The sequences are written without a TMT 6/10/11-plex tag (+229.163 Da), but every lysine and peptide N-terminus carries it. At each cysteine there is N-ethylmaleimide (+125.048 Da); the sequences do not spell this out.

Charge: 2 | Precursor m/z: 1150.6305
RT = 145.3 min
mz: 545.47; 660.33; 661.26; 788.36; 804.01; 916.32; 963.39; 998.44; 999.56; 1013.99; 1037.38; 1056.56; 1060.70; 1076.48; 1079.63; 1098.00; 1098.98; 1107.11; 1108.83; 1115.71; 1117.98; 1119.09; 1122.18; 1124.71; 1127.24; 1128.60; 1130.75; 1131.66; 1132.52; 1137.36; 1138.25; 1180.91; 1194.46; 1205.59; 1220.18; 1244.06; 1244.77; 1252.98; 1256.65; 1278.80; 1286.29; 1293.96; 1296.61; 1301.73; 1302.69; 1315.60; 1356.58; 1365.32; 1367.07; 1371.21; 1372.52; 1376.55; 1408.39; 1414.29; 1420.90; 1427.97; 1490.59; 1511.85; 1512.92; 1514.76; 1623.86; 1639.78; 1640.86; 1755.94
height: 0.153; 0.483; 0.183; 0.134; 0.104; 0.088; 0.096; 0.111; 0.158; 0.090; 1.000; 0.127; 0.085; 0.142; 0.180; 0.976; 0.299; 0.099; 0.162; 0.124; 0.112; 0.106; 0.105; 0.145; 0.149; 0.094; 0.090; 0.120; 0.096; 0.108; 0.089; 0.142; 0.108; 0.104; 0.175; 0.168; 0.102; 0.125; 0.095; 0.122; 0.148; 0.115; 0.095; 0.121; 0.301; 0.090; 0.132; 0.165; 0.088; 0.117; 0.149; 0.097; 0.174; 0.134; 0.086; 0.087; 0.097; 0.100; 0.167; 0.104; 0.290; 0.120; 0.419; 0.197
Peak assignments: -
First choice: no reliable match
Precursor neutral mass: 2299.246 Da

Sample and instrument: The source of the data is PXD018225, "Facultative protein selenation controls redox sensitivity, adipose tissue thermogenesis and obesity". Sample organism: Mus musculus. The protein sample was treated with trypsin for digestion. Acquisition: CID on LTQ Orbitrap Velos. Expect fragment mass errors of up to 0.5 m/z.